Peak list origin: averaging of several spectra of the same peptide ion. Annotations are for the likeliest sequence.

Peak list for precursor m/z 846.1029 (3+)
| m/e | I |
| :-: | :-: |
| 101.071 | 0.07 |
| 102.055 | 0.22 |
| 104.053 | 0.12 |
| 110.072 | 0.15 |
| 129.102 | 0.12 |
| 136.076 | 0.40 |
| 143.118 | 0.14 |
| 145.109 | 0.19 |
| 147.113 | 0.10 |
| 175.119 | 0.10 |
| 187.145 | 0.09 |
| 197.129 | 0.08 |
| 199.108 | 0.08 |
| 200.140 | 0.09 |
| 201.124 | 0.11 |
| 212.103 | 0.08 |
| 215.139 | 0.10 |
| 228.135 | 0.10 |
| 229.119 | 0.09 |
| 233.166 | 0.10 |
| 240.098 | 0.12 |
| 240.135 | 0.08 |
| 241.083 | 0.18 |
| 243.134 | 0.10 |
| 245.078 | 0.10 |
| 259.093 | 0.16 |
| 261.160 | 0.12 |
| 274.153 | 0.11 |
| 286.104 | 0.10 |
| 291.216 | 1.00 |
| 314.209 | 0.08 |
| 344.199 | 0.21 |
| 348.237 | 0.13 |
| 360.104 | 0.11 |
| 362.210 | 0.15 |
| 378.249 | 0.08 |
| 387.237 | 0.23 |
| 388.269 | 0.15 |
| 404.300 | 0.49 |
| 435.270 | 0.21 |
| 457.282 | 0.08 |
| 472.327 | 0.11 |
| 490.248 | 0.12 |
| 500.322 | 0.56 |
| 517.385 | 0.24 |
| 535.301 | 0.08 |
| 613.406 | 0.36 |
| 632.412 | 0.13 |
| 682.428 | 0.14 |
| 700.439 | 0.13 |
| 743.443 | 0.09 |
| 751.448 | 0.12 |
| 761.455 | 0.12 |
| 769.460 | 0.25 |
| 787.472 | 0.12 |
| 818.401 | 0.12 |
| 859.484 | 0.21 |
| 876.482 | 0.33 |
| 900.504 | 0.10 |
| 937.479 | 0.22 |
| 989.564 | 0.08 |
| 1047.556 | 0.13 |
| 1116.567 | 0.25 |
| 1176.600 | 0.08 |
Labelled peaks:
y1+: 291.216
y2+: 404.300
y3+: 517.385
y4+: 632.412
y5+: 761.455
y6+: 876.482
y7+: 989.564
b1+: 274.153
b2+: 387.237
b3+: 500.322
b4+: 613.406
b5+: 700.439
b6+: 787.472
b8+: 1047.556
b9+: 1176.600
y5-H2O+: 743.443
b5-H2O+: 682.428
b6-H2O+: 769.460
b7-H2O+: 900.504
a3+: 472.327
internal NI-CO: 200.140
internal LS: 201.124
internal NI: 228.135
internal ID: 229.119
internal EE-H2O: 241.083
internal DE: 245.078
internal EE: 259.093
internal LLS: 314.209
internal DED: 360.104
Q immonium: 101.071
E immonium: 102.055
M immonium: 104.053
tag ion: 145.109
Candidates, best first:
1) [iTRAQ4plex]-ELLLSSMEEEQNIDEDIIK[iTRAQ4plex] | 0.99
Modifications: an iTRAQ 4-plex tag on the N-terminus and an iTRAQ 4-plex tag on K19; Monoisotopic mass: 2535.2869 Da; Share of listed intensity explained: 61%

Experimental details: Sampled organism(s): Plasmodium falciparum. The method of fragmentation was HCD.